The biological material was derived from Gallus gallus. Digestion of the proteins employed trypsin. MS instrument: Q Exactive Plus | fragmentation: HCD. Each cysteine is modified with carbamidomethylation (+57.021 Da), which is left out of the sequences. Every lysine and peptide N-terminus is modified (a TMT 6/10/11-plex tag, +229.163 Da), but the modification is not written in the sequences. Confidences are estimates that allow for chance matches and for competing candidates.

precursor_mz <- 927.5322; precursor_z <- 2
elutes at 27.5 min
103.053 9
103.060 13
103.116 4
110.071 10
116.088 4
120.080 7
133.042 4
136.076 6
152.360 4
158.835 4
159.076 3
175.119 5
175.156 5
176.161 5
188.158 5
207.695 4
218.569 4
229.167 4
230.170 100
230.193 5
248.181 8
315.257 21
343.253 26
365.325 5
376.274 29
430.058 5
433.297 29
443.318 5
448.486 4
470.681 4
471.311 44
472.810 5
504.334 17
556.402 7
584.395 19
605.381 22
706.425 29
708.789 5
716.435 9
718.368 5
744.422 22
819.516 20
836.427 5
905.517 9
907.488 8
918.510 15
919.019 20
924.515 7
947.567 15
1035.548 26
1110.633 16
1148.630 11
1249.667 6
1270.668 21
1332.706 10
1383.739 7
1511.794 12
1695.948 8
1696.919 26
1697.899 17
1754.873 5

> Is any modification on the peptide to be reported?
No, there is none to report.

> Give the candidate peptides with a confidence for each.
LQLCYQLTTAGK (confidence 0.99)

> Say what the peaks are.
C(cam) immonium 133.04; Y immonium 136.08; tag ion 230.17; a1 315.26; b1 343.25; y1 376.27; y2 433.30; a2 443.32; b2 471.31; y3 504.33; a3 556.40; b3 584.40; y4 605.38; y5 706.43; a4 716.44; b4 744.42; y6 819.52; b5 907.49; p-NH3++ 919.02; y7 947.57; b6 1035.55; y8 1110.63; b7 1148.63; b8 1249.67; y9 1270.67; b9-H2O 1332.71; y10 1383.74; y11 1511.79